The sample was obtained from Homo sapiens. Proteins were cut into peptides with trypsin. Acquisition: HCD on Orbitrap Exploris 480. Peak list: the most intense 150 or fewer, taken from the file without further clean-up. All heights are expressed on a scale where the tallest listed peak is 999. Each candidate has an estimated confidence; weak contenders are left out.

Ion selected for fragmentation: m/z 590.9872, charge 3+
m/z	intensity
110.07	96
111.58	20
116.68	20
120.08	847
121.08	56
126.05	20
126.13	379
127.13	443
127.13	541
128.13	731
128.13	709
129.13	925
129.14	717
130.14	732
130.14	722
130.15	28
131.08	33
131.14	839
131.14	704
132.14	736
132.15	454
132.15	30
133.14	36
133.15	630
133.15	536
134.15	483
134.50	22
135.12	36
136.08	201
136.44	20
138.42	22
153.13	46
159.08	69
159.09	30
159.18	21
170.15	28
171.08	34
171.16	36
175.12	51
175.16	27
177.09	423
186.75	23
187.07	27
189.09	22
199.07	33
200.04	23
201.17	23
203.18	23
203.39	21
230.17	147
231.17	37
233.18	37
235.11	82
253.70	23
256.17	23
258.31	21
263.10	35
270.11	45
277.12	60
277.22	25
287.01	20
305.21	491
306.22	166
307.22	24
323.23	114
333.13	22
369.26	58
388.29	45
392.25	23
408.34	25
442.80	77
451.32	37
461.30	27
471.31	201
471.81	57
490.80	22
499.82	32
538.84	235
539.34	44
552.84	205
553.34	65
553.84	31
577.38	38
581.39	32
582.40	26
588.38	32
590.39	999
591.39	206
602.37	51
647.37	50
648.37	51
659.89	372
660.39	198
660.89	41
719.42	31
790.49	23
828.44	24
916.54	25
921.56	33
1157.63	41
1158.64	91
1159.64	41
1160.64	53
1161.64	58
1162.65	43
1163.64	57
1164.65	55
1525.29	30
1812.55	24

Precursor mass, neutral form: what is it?
1769.940 Da, the result of (m/z minus 1.00728) times 3.

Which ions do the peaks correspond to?
177.09 = y2+, 369.26 = b1++, 442.80 = b2++, 471.31 = b3++, 552.84 = b4++, 602.37 = b5++, 659.89 = b6++, 159.08 = y2-H2O+, 235.11 = int. DF-CO, 263.10 = int. DF, 277.12 = int. FE, 120.08 = Imm-F, 136.08 = Imm-Y, 305.21 = cleaved tag, 126.13 = reporter, 127.13 = reporter, 127.13 = reporter, 128.13 = reporter, 128.13 = reporter, 129.13 = reporter, 129.14 = reporter, 130.14 = reporter, 130.14 = reporter, 130.15 = reporter, 131.14 = reporter, 131.14 = reporter, 132.14 = reporter, 132.15 = reporter, 132.15 = reporter, 133.14 = reporter, 133.15 = reporter, 133.15 = reporter, 134.15 = reporter, 121.08 = Imm-F 13C, 306.22 = cleaved tag 13C, 307.22 = cleaved tag 13C2, 471.81 = b3++ 13C, 553.34 = b4++ 13C, 553.84 = b4++ 13C2, 660.39 = b6++ 13C, 660.89 = b6++ 13C2

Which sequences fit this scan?
(tmtpro)-K(tmtpro)FGYVDFESA, very high, 99%

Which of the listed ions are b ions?
b1, b2, b3, b4, b5 and b6.

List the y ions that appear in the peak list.
y2.